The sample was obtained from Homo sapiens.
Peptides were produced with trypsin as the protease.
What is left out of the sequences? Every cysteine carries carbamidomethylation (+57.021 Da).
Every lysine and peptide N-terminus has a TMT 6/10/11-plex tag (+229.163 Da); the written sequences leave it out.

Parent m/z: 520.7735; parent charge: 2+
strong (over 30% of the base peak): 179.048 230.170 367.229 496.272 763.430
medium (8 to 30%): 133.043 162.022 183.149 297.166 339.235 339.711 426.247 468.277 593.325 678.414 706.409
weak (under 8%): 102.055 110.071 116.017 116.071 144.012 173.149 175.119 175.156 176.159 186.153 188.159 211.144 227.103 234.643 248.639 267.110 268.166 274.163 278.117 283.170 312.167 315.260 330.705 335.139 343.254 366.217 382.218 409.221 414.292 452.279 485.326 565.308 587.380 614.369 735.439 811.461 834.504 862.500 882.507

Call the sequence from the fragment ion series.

The precursor has m/z 520.7735 and charge 2+, which gives a neutral mass of 1039.532 Da.

y ladder as read from the C-terminus, with water plus a proton (19.018) as the base:
y1 179.048: +160.030 = C(+57.02)
y2 278.117: +99.069 = V
y3 335.139: +57.022 = G
Step from the final y ion to the whole peptide (MH+): 705.40 = residues not identified by this step

Series: b; read from: N-terminus; start: a proton (1.007):
b1 367.229: +366.222 = H with the terminal +229.16
b2 496.272: +129.043 = E
b3 593.325: +97.053 = P
b4 706.409: +113.084 = L/I
b5 763.430: +57.021 = G
b6 862.500: +99.070 = V
Remaining mass between the last b ion and MH+ - H2O: 160.03 = C(+57.02)

The matched peptide reads HEPIGVC and has a calculated mass of 1039.532 Da. Caveat: nothing in these steps tells L from I.

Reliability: very strong
Explained peaks: imm E 102.055, imm H 110.071, imm C(cam) 133.043, y1 179.048, int PI-CO 183.149, int PI 211.144, int EP 227.103, cleaved tag 230.170, int PIG 268.166, y2 278.117, y3 335.139, a1 339.235, b1 367.229, b5 2+ 382.218, a2 468.277, b2 496.272, b3 593.325, a4 678.414, b4 706.409, a5 735.439, b5 763.430, a6 834.504, b6 862.500